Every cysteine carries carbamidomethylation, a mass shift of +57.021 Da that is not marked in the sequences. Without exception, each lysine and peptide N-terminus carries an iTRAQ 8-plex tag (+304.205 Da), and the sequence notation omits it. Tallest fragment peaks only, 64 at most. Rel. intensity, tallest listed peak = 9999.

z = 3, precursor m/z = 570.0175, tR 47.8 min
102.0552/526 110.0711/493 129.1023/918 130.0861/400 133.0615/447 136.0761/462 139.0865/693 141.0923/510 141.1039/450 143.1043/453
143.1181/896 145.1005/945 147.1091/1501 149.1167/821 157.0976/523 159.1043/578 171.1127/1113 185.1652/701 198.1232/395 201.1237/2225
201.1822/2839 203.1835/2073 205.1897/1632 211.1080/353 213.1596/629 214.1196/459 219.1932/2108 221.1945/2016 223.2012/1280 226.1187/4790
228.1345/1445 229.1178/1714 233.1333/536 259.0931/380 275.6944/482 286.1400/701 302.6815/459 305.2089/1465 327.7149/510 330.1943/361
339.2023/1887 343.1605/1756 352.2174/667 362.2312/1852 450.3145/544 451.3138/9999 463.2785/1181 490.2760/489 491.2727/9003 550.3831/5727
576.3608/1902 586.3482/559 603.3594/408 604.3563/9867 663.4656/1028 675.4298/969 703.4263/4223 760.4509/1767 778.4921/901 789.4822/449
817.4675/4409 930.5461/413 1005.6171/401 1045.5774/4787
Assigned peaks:
| m/z | ion |
|---|---|
| 451.3138 | y1 |
| 550.3831 | y2 |
| 275.6944 | y2^2 |
| 663.4656 | y3 |
| 778.4921 | y4 |
| 1005.6171 | y7 |
| 362.2312 | b1 |
| 491.2727 | b2 |
| 604.3563 | b3 |
| 703.4263 | b4 |
| 760.4509 | b5 |
| 817.4675 | b6 |
| 930.5461 | b7 |
| 1045.5774 | b8 |
| 586.3482 | b3-H2O |
| 463.2785 | a2 |
| 576.3608 | a3 |
| 675.4298 | a4 |
| 129.1023 | internal VG-CO |
| 143.1181 | internal GL-CO |
| 157.0976 | internal VG |
| 171.1127 | internal GL |
| 185.1652 | internal LV-CO |
| 201.1237 | internal LD-CO |
| 213.1596 | internal LV |
| 228.1345 | internal GGL |
| 229.1178 | internal LD |
| 286.1400 | internal GLD |
| 343.1605 | internal GGLD |
| 102.0552 | immonium E |
| 305.2089 | cleaved tag |
Best candidate: GELVGGLDIVK [99%]
Mass error: -5.0 ppm; Backbone bonds with an ion: 10 of 10; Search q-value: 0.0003; Residues the ladder does not order: none

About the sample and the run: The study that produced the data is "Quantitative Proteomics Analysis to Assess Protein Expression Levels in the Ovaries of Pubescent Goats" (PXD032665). organism=Capra hircus. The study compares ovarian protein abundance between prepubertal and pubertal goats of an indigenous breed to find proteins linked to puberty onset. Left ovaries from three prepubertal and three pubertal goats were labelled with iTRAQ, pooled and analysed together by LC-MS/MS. The sample: strain: Anhui white goat; material: ovary; itraq mix: prepubertal and pubertal ovaries. Protease used: trypsin. Run on Q Exactive HF.